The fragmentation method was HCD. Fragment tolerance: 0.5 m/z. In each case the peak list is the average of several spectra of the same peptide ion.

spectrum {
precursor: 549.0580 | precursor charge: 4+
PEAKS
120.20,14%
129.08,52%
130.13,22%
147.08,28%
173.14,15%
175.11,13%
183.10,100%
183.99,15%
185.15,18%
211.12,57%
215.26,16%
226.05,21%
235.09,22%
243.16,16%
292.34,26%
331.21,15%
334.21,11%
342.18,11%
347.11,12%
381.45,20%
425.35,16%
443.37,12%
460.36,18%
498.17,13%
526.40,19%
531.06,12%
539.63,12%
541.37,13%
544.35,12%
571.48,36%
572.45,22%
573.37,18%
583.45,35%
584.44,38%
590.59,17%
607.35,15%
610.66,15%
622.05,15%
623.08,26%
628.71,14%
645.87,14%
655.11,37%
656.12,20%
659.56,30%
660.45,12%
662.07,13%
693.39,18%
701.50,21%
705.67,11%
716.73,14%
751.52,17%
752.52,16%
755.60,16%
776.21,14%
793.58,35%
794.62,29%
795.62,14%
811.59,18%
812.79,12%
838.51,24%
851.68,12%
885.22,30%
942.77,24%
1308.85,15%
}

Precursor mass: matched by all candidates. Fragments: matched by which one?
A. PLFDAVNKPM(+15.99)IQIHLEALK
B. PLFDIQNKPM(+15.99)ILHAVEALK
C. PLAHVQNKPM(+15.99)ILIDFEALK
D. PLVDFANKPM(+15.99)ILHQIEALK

D fits best. Match counts for b and y ions: 15 for A, 7 for B, 13 for C and 23 for D.

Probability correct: 99%
Assignments: 120.20 [imm(F)] | 129.08 [y1-H2O] | 147.08 [y1] | 183.10 [a2] | 211.12 [b2] | 243.16 [y2-NH3] | 331.21 [y3] | 425.35 [b4] | 443.37 [b8++ or y4-NH3] | 460.36 [y4] | 590.59 [y15+++] | 622.05 [b11++ or b16+++] | 655.11 [y11++] | 701.50 [y6] | 776.21 [y13++] | 811.59 [y14++] | 838.51 [y7] | 885.22 [y15++] | 942.77 [y16++] | 1308.85 [y11]